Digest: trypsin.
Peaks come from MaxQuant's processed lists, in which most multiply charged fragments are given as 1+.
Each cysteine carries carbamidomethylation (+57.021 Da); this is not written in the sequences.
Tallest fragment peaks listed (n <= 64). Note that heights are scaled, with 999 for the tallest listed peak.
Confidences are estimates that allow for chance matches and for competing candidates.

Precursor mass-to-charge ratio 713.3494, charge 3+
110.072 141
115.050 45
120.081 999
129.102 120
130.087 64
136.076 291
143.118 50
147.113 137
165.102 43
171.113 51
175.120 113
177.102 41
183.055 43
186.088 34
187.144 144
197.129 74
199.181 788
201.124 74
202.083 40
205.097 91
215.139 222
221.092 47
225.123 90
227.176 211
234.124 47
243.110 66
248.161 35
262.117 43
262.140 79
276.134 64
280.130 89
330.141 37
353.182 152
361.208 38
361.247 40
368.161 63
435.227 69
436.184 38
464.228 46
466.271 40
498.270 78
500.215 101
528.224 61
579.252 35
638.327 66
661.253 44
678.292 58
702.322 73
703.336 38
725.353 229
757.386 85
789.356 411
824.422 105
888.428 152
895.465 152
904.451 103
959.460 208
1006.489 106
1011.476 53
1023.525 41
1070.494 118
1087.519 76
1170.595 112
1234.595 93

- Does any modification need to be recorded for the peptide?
  Yes, this peptide carries oxidation on M16.

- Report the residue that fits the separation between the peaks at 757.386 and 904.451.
  Spacing 147.065 -> phenylalanine (F), residue mass 147.068.

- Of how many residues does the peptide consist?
  Its length is 20 residues.

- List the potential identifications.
  LLGGQSSNFFQAVSGM(ox)HVDK (99%)

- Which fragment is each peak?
  147.113 y1 | 262.140 y2 | 361.208 y3 | 498.270 y4 | 702.322 y6 | 789.356 y7 | 888.428 y8 | 959.460 y9 | 1087.519 y10 | 1234.595 y11 | 227.176 b2 | 757.386 b8 | 904.451 b9 | 129.102 y1-H2O | 130.087 y1-NH3 | 638.327 y6-CH4SO | 725.353 y7-CH4SO | 824.422 y8-CH4SO | 895.465 y9-CH4SO | 1023.525 y10-CH4SO | 1070.494 y10-NH3 | 1170.595 y11-CH4SO | 199.181 a2 | 115.050 int. GG | 143.118 int. LG-CO | 171.113 int. LG | 186.088 int. GQ | 202.083 int. SN | 234.124 int. NF-CO | 243.110 int. GGQ | 262.117 int. NF | 276.134 int. FQ | 330.141 int. GGQS | 436.184 int. SSNF | 110.072 Imm-H | 120.081 Imm-F | 703.336 y6 isotope

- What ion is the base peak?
  What appears at m/z 120.081 is Imm-F, namely the immonium ion of phenylalanine.